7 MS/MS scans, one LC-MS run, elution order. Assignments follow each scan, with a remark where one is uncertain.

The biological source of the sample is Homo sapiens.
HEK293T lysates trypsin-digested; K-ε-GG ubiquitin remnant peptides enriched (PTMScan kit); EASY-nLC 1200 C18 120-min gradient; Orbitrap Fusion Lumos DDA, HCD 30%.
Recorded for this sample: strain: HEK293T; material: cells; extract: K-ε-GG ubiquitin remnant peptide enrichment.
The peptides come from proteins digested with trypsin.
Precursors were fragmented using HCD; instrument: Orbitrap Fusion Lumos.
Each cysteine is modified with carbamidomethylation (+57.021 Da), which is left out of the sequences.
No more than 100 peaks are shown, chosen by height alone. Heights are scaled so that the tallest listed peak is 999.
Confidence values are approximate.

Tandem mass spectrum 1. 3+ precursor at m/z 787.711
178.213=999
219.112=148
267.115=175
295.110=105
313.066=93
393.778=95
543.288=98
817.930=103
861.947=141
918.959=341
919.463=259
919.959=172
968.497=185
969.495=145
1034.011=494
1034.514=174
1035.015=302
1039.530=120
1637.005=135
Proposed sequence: YMMVDSAEDQK[+114.0429]IHRPMAPK (85%); alternatively YMMVDSAEDQKIHRPMAPK[+114.0429] (5%)
Too few site-determining ions to place the modification firmly.
Labelled peaks (top candidate): y(17)^2+ 1034.011 | y(15)^2+ 918.959 | y(17)^2+ iso2 1035.015 | y(15)^2+ iso1 919.463 | y(16)^2+ 968.497 | a(2) 267.115 | y(17)^2+ iso1 1034.514 | y(15)^2+ iso2 919.959 | b(2) 295.110 | y(13)^2+ 817.930 | y(5) 543.288

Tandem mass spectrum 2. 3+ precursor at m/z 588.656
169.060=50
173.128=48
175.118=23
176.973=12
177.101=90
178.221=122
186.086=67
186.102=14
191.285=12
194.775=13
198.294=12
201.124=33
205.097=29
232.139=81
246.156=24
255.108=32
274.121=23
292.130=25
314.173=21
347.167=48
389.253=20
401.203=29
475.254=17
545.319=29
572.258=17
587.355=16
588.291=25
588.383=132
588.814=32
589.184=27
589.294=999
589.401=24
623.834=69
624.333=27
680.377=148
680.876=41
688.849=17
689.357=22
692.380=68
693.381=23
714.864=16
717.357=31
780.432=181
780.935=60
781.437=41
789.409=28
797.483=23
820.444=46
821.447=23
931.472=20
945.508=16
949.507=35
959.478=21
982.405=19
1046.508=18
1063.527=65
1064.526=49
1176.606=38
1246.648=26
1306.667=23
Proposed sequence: GFSLLATEDKEALK[+114.0429]K (65%); alternatively GFSLLATEDKEALKK[+114.0429] (15%); alternatively GFSLLATEDK[+114.0429]EALKK (10%)
Too few site-determining ions to place the modification firmly.
Labelled peaks (top candidate): y(13)^2+ 780.432 | y(11)^2+ 680.377 | a(2) 177.101 | y(10)^2+ 623.834 | y(13)^2+ iso1 780.935 | y(11)^2+ iso1 680.876 | y(13)^2+ iso2 781.437 | b(2) 205.097 | y(10)^2+ iso1 624.333 | y(10) 1246.648 | b(3) 292.130 | b(3)-H2O 274.121 | internal-EAL 314.173 | y(2) 389.253

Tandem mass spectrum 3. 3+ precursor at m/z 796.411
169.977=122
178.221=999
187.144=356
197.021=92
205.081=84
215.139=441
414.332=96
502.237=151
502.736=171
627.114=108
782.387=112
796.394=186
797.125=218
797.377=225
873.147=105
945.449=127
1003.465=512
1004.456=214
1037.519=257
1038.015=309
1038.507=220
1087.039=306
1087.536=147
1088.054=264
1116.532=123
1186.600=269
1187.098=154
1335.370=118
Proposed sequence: TLVSVTK[+114.0429]EGLELPEDEEEKK (60%)
Labelled peaks: y(8) 1003.465 | b(2) 215.139 | a(2) 187.144 | y(17)^2+ iso1 1038.015 | y(18)^2+ 1087.039 | y(17)^2+ 1037.519 | y(8)^2+ iso1 502.736 | y(8)^2+ 502.237 | y(18)^2+ iso1 1087.536 | y(9) 1116.532

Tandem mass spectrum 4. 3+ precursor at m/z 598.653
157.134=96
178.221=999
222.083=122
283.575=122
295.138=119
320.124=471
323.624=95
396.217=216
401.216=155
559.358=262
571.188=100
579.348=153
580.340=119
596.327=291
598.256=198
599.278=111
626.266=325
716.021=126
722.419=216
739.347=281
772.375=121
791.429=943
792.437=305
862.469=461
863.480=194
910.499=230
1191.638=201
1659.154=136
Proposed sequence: DGFVALSK[+114.0429]APDGYIVK (90%)
Labelled peaks: y(7) 791.429 | b(3) 320.124 | y(8) 862.469 | y(7) iso1 792.437 | y(10)^2+ 596.327 | y(7)^2+ 396.217 | y(10) 1191.638 | y(8) iso1 863.480 | internal-SK[+114.0429]A 401.216 | y(5) 579.348

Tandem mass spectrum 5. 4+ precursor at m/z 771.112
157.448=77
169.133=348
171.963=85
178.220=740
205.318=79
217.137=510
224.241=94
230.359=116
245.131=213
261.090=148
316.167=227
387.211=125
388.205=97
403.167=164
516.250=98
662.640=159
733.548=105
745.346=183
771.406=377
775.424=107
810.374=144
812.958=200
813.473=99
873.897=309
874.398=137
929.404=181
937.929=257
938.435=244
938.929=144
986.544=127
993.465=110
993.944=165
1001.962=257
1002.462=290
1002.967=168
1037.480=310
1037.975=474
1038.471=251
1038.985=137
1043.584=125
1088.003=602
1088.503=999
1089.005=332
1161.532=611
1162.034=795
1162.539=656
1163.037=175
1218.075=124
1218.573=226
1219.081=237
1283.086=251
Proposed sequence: LMAAMEIFTAQQQEDIK[+114.0429]DEDEREAR (90%)
Labelled peaks: y(17)^2+ iso1 1088.503 | y(18)^2+ iso1 1162.034 | y(18)^2+ iso2 1162.539 | y(18)^2+ 1161.532 | y(17)^2+ 1088.003 | a(2) 217.137 | y(16)^2+ iso1 1037.975 | y(17)^2+ iso2 1089.005 | y(16)^2+ 1037.480 | y(13)^2+ 873.897 | y(15)^2+ iso1 1002.462 | y(14)^2+ 937.929 | y(15)^2+ 1001.962 | y(16)^2+ iso2 1038.471 | y(14)^2+ iso1 938.435 | y(19)^2+ iso2 1219.081 | b(3) 316.167 | y(19)^2+ iso1 1218.573 | b(2) 245.131 | y(11)^2+ 745.346 | y(14)-NH3^2+ 929.404 | y(18)^2+ iso3 1163.037 | y(15)^2+ iso2 1002.967 | internal-AAME 403.167 | internal-ME 261.090 | y(14)^2+ iso2 938.929 | y(13)^2+ iso1 874.398 | b(4) 387.211 | y(19)^2+ 1218.075

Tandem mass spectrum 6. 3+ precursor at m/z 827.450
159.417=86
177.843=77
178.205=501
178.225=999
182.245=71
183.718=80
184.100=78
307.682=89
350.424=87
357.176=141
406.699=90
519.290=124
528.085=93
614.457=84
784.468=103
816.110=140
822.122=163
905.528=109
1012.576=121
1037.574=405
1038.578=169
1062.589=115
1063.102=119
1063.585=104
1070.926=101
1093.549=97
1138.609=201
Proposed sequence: QDLTTLDVTK[+114.0429]LTPLSHEVISR (60%)
Labelled peaks: y(9) 1037.574 | y(10) 1138.609 | y(9) iso1 1038.578 | b(3) 357.176 | y(9)^2+ 519.290 | y(18)^2+ 1062.589

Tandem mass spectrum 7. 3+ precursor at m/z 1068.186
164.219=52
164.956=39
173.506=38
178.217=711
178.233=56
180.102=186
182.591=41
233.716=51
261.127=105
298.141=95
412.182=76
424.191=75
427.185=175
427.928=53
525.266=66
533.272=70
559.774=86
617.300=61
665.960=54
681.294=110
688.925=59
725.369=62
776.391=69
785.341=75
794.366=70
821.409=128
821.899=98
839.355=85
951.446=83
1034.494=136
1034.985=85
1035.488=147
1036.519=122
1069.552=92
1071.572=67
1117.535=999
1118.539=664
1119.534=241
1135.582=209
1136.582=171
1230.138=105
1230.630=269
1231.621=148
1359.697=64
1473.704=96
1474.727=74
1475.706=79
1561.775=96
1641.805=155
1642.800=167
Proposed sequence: LM[+15.9949]YQELK[+114.0429]VPAEEPANELPMNEIEAWK (90%)
Labelled peaks: y(9) 1117.535 | y(9) iso1 1118.539 | y(10) 1230.630 | y(9) iso2 1119.534 | b(8) 1135.582 | internal-PAEE 427.185 | b(8) iso1 1136.582 | y(14) iso1 1642.800 | y(14) 1641.805 | y(18)^2+ 1034.494 | y(14)^2+ 821.409 | b(7) 1036.519 | b(5) 681.294 | b(2) 261.127 | b(12) 1561.775 | y(12) 1473.704 | internal-PAE 298.141 | b(8)-NH3^2+ 559.774 | internal-EPAN 412.182 | b(3) 424.191 | b(6) 794.366 | y(4) 533.272 | internal-PANEL 525.266